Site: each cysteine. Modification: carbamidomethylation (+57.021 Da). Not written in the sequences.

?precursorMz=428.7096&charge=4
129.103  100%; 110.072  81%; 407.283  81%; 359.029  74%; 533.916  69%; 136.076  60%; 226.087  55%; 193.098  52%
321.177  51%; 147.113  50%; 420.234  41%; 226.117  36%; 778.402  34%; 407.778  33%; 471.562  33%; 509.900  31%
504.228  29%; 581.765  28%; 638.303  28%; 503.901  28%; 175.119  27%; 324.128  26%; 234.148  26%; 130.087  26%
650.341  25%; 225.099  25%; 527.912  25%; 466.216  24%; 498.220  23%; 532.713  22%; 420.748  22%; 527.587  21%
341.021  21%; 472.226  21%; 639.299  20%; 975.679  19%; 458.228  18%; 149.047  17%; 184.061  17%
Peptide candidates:
* LADHICSHQDTISSK	secure
Modifications: only the fixed ones | Error: +5.7 ppm | Backbone bonds with an ion: 10 of 14 | From protein: Alpha-fetoprotein-like (LOC110089918, A0A6J0V7Y0) | Order not fixed by the main ion series: L1-A2, C6-S7, D10-I12
Ion assignments: y1-H2O (129.103); imm. H (110.072); y3 (321.177); y1 (147.113); y7 (778.402); y12+++ (471.562); y13+++ (509.900); y10++ (581.765); y11++ (638.303); y2 (234.148); y1-NH3 (130.087); y6 (650.341); y8++ (458.228)

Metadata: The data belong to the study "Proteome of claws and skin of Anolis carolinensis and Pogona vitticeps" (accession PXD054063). The study's record names Anolis carolinensis and Pogona vitticeps. Sample conditions: material: back skin. The digest was prepared with trypsin. Which instrument and fragmentation? Orbitrap Exploris 480 and HCD.